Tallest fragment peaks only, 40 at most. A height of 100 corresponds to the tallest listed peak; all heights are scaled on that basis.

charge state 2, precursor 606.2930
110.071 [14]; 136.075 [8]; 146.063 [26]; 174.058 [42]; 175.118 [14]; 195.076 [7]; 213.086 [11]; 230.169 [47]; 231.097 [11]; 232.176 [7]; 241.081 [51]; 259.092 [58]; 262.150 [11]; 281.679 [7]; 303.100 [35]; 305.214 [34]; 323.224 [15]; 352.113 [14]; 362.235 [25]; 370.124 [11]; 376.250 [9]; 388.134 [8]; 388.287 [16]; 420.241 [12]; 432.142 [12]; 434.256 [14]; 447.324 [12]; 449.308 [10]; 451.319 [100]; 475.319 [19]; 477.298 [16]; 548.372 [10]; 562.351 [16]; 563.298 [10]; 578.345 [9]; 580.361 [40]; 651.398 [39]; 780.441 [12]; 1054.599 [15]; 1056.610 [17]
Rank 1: [+42.0106]-MEEEAEK[+304.2071] - 99%
Mods: acetylation on the N-terminus and a TMTpro tag on K7
Calculated mass: 1210.5712 Da
Precursor error: +0.2 ppm
Bonds covered: 6 of 6
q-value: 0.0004
Precursor neutral mass: 1210.571 Da
Stretches of unproven order: none
Peaks accounted for: a1 at 146.063, b1 at 174.058, b2 at 303.100, whole tag at 305.214, int. EEE-H2O at 370.124, int. EEE at 388.134, b3 at 432.142, y1 at 451.319, y2-H2O at 562.351, y2 at 580.361, y3 at 651.398, y4 at 780.441

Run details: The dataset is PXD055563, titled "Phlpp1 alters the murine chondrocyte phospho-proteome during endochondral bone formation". Sample: Mus musculus. Recorded for this sample: material: chondrocytes; extract: total protein (unenriched); fraction: 10. For digestion, trypsin was used. The experiment used Orbitrap Fusion Lumos as its mass spectrometer.